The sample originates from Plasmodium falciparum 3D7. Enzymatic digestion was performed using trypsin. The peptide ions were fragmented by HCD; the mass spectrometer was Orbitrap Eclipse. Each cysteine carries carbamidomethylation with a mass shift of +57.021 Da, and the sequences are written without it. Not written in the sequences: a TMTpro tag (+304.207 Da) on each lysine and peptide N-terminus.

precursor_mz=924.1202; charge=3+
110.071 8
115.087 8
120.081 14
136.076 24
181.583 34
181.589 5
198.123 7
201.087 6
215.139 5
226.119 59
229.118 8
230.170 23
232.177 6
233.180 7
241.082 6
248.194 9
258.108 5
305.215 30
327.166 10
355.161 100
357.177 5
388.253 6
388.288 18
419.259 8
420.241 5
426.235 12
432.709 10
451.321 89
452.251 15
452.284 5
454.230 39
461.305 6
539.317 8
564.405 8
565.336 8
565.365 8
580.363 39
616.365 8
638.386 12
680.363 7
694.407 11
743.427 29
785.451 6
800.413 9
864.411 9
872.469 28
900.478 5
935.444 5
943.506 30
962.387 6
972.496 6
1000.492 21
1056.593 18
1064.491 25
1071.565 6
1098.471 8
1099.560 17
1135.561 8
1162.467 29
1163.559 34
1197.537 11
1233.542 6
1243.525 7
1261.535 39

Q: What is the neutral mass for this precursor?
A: 2769.339 Da, where the mass equals 3 times (m/z − 1.00728).

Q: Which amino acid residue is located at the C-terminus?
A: K = lysine.

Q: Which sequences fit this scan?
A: M[Oxidation]LDS[Phospho]DAEVPQEVLAEYEK, probability 99%

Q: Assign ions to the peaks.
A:
ion	m/z
y1	451.32
y2	580.36
y3	743.43
y4	872.47
y5	943.51
y6	1056.59
b1	452.25
b2	565.34
b3	680.36
b5	962.39
b7	1162.47
b8	1261.54
b3-CH4SO	616.37
b5-H3PO4	864.41
b6-H3PO4	935.44
b7-H3PO4	1064.49
b7-CH4SO	1098.47
b8-H3PO4	1163.56
b8-CH4SO	1197.54
b8-H2O	1243.53
a8	1233.54
int(PQ-CO)	198.12
int(AE)	201.09
int(PQ)	226.12
int(LD)	229.12
int(QE)	258.11
int(PQE)	355.16
int(QEV)	357.18
int(EVPQ)	454.23
immonium Y	136.08
whole tag	305.22

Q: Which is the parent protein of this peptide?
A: Rho GTPase-activating protein, putative (PF3D7_1007200, Q8IJX0), residues 1 to 18.

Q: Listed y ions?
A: y1, y2, y3, y4, y5 and y6.

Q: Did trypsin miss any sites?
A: None present.